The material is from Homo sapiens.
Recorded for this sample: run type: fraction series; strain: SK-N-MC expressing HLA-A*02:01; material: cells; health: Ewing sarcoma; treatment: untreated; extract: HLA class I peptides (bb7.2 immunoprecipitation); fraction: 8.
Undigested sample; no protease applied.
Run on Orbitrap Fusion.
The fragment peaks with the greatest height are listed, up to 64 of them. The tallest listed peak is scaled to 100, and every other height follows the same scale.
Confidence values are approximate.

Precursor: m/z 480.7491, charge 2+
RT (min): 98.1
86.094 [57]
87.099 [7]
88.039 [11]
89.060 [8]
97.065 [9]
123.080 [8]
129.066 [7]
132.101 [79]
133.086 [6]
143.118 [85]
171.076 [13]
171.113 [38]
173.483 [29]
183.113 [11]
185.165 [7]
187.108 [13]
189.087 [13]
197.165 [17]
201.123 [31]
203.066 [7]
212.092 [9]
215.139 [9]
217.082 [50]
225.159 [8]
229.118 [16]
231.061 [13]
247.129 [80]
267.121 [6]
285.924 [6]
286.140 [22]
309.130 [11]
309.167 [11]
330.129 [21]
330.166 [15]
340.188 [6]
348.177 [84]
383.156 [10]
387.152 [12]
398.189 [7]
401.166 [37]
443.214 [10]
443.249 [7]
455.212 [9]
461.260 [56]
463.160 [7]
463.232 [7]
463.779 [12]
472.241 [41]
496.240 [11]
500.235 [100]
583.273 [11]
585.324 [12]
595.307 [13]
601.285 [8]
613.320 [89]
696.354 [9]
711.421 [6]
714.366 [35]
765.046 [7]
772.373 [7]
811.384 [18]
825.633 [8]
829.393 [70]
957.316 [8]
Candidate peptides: {"GLDDVITDL": "99%"}
Formula: C41H69N9O17; Monoisotopic mass: 959.4811 Da; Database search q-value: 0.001; Protein match: Outer mitochondrial transmembrane helix translocase (ATAD1, Q8NBU5); Position in protein: 95-103; Organism: Homo sapiens; Measured neutral mass: 959.484 Da
Marked peaks: 88.039 -> immonium D, 132.101 -> y1, 143.118 -> a2, 171.113 -> b2, 189.087 -> internal TD-CO, 203.066 -> internal DD-CO, 215.139 -> internal IT, 217.082 -> internal TD, 229.118 -> y2-H2O, 231.061 -> internal DD, 247.129 -> y2, 286.140 -> b3, 330.129 -> internal DDV, 330.166 -> y3-H2O, 348.177 -> y3, 383.156 -> b4-H2O, 401.166 -> b4, 443.214 -> internal LDDV, 443.249 -> y4-H2O, 461.260 -> y4, 472.241 -> a5, 500.235 -> b5, 585.324 -> a6, 595.307 -> b6-H2O, 613.320 -> b6, 696.354 -> b7-H2O, 714.366 -> b7, 772.373 -> y7-H2O, 811.384 -> b8-H2O, 829.393 -> b8